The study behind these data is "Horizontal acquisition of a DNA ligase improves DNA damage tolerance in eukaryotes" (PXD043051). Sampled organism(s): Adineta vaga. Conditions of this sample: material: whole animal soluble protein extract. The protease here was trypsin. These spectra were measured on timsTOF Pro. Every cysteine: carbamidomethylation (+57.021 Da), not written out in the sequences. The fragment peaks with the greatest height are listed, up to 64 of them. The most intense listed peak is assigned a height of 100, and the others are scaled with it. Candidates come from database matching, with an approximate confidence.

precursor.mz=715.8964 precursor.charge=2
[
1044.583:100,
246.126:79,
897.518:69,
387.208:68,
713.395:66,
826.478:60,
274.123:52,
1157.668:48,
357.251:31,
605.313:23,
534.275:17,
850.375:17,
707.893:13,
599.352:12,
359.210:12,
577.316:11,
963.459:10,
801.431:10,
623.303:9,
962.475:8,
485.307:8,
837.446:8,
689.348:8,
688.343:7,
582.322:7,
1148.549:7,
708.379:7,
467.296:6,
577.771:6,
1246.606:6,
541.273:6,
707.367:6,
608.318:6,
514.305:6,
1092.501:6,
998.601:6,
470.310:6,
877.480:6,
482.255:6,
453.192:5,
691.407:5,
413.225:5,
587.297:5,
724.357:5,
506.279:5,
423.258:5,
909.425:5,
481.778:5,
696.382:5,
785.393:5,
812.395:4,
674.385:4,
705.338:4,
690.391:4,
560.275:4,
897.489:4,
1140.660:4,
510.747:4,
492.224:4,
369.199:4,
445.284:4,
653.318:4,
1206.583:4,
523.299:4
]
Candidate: CLIFAINNQPLK [very strong, 99%]
PTMs: only the fixed ones; Precursor error: +2.2 ppm; Share of listed intensity explained: 72%; Residues the ladder does not order: C1-L2, P10-K12
Ions assigned: a2 (246.13) | b2 (274.12) | y3 (357.25) | a3 (359.21) | b3-H2O (369.20) | b3 (387.21) | int(LIFA) (445.28) | y4-H2O (467.30) | y4 (485.31) | a4 (506.28) | b4 (534.28) | a5 (577.32) | y5-NH3 (582.32) | b5-H2O (587.30) | y5 (599.35) | b5 (605.31) | y6 (713.40) | y7 (826.48) | y8 (897.52) | y9 (1044.58) | y10 (1157.67)